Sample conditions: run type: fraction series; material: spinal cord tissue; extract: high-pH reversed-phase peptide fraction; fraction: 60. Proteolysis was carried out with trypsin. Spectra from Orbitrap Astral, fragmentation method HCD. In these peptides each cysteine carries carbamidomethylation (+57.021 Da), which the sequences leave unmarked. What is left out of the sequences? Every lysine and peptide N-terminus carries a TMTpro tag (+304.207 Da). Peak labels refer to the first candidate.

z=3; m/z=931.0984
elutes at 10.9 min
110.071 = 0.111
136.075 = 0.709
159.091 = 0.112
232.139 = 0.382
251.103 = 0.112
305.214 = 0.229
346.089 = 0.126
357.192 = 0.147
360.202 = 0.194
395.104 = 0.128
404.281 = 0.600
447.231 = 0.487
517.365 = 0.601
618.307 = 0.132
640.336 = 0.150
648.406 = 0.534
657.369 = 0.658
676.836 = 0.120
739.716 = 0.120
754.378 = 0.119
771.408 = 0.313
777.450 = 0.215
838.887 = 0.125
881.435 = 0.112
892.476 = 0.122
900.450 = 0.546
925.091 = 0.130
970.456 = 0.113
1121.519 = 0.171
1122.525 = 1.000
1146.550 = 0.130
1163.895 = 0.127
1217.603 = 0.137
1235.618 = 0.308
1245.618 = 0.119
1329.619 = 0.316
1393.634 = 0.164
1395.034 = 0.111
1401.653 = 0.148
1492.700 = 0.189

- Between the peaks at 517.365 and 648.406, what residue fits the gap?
  They sit 131.041 apart, and that matches methionine (M) (residue mass 131.040).

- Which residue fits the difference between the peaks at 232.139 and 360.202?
  Gap of 128.063 observed, consistent with residue mass 128.059 for glutamine (Q).

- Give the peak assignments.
    232.14 y2 +GR
  360.20 y3 +Q
  447.23 y4 +S
  657.37 y6 +PI
  771.41 y7 +N
  900.45 y8 +E
  1146.55 y10 +M[+15.9949]V
  1393.63 y12 +SC
  404.28 b1 +V
  517.37 b2 +L
  648.41 b3 +M
  777.45 b4 +E
  892.48 b5 +D
  1122.53 b7 +DD
  1235.62 b8 +L
  640.34 y6-NH3
  754.38 y7-NH3
  1329.62 y12-CH4SO
  1217.60 b8-H2O
  925.09 p-H2O+++
  251.10 int. YS
  346.09 int. DDD
  395.10 int. SCM[+15.9949]
  136.08 Y immonium
  305.21 cleaved tag

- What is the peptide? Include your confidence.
  VLMEDDDLYSCM[+15.9949]VENPISQGR
Match confidence: confident

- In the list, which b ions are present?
  b1, b2, b3, b4, b5, b7 and b8.

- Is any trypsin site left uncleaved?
  It has none.

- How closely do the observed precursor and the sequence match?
  Expected m/z 931.1018; deviation -3.6 ppm.

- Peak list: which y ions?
  y2, y3, y4, y6, y7, y8, y10 and y12.